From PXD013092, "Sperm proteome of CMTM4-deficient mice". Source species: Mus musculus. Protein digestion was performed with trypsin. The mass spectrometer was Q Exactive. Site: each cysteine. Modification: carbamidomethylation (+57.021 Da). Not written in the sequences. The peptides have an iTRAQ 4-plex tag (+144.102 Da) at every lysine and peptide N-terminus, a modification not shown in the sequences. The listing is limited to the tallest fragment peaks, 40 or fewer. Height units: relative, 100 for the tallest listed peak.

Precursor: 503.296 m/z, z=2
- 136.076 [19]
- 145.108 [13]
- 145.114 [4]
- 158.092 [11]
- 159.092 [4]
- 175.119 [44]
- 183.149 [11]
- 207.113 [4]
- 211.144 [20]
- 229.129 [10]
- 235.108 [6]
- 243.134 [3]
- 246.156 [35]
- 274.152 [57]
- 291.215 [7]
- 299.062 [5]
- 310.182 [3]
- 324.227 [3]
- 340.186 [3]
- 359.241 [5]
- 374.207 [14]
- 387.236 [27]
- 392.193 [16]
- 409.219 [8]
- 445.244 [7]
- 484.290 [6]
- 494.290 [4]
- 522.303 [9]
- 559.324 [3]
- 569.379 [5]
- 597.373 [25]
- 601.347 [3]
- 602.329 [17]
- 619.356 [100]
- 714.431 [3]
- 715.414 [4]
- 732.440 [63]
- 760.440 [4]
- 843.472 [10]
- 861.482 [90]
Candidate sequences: {"ELPLYAR": "firm"}
Modified residues: only the fixed ones
Calculated monoisotopic mass: 1004.5777 Da
Bond coverage: 6 of 6
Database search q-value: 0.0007
Source protein: Long-chain fatty acid transport protein 4 (Slc27a4, Q91VE0)
Position in protein: 572-578
Precursor neutral mass: 1004.577 Da
Residues the ladder does not order: none
Labelled peaks: 175.12 is y1; 246.16 is y2; 409.22 is y3; 522.30 is y4; 619.36 is y5; 310.18 is y5++; 732.44 is y6; 274.15 is b1; 387.24 is b2; 484.29 is b3; 597.37 is b4; 760.44 is b5; 158.09 is y1-NH3; 229.13 is y2-NH3; 392.19 is y3-NH3; 602.33 is y5-NH3; 715.41 is y6-NH3; 359.24 is a2; 569.38 is a4; 494.29 is precursor-H2O++; 183.15 is internal LP-CO; 207.11 is internal YA-CO; 211.14 is internal LP; 235.11 is internal YA; 324.23 is internal LPL; 374.21 is internal PLY; 445.24 is internal PLYA; 136.08 is Y immonium; 145.11 is intact tag